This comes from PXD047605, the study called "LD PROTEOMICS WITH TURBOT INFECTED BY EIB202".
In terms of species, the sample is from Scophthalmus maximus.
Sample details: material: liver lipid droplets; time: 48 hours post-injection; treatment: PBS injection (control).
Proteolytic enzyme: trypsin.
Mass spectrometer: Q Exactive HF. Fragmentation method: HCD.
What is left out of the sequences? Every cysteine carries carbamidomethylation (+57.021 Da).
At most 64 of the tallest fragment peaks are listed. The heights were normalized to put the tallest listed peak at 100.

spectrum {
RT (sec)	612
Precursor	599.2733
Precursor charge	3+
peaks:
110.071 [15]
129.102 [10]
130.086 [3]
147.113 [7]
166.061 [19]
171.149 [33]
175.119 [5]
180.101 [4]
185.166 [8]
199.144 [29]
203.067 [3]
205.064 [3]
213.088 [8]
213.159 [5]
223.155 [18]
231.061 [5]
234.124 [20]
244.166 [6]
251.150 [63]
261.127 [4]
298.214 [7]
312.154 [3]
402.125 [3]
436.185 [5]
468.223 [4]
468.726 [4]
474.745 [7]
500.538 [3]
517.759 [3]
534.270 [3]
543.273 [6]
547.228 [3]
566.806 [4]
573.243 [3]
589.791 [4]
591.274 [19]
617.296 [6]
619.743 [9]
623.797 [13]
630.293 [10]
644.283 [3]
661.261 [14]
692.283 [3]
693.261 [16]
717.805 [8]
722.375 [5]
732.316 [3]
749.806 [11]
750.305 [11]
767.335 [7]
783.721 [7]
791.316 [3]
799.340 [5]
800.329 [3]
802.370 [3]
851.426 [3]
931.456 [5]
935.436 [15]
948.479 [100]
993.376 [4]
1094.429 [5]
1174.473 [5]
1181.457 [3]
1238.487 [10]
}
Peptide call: VVVLM[Oxidation]GSTSDM[Oxidation]AHCEK
Probability correct: 0.99
Mods: oxidation on M5 and oxidation on M11 | Monoisotopic mass: 1794.7950 Da | Precursor mass error: +1.7 ppm | Neutral mass: 1794.798 Da
Fragment ions: [(147.113, "y1"), (436.185, "y3"), (573.243, "y4"), (644.283, "y5"), (791.316, "y6"), (993.376, "y8"), (1094.429, "y9"), (1181.457, "y10"), (1238.487, "y11"), (619.743, "y11^2+"), (693.261, "y12^2+"), (749.806, "y13^2+"), (799.340, "y14^2+"), (199.144, "b2"), (298.214, "b3"), (129.102, "y1-18"), (130.086, "y1-17"), (1174.473, "y11-64"), (661.261, "y12-64^2+"), (717.805, "y13-64^2+"), (767.335, "y14-64^2+"), (171.149, "a2"), (110.071, "H immonium"), (750.305, "y13^2+ 13C")]